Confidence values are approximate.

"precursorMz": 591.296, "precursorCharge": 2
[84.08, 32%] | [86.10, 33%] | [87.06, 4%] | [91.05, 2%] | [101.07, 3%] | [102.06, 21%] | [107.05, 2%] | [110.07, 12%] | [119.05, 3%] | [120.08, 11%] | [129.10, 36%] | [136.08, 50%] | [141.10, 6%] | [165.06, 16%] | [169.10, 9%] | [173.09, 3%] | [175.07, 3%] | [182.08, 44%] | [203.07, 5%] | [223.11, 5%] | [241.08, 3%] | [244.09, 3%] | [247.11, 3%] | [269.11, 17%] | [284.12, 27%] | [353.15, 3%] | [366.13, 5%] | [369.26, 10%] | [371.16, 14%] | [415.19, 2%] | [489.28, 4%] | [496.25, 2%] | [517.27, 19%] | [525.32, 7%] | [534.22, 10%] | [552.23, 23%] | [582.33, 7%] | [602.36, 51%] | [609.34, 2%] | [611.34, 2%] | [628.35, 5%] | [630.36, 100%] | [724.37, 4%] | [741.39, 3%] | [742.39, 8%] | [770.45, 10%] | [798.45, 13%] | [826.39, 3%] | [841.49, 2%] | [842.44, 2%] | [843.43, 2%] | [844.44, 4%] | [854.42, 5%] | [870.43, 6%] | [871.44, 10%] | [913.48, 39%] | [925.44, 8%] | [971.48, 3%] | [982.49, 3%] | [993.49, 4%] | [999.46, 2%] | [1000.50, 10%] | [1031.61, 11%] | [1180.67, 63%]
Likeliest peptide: RTSTALPADSY
Posterior probability: 99%
Modifications: none | Chemical formula: C50H80N14O19 | Theoretical neutral mass: 1180.5724 Da | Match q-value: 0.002 | Source protein: Multiple epidermal growth factor-like domains protein 10 (MEGF10, Q96KG7) | Protein positions: 844-854 | Precursor neutral mass: 1180.577 Da | Order not shown by the fragments: R1-A5, P7-A8
Ions assigned: 182.08 is y1 +Y, 269.11 is y2 +S, 552.23 is y5 +PAD, 517.27 is b5, 630.36 is b6 +L, 798.45 is b8 +PA, 913.48 is b9 +D, 366.13 is y3-H2O, 534.22 is y5-H2O, 982.49 is b10-H2O, 489.28 is a5, 602.36 is a6, 770.45 is a8, 141.10 is int. PA-CO, 169.10 is int. PA, 173.09 is int. TA, 175.07 is int. DS-CO, 203.07 is int. DS, 284.12 is int. PAD, 371.16 is int. PADS, 86.10 is imm. L/I, 136.08 is imm. Y

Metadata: Sample species: Homo sapiens. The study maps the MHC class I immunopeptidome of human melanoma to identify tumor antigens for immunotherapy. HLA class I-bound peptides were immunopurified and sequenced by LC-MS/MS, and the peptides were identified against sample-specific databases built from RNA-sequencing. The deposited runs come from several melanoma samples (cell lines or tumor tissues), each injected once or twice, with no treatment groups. Recorded for this sample: extract: MHC class I immunoprecipitated peptides. No digest: the peptides were measured without adding a protease. Instrument used: orbitrap.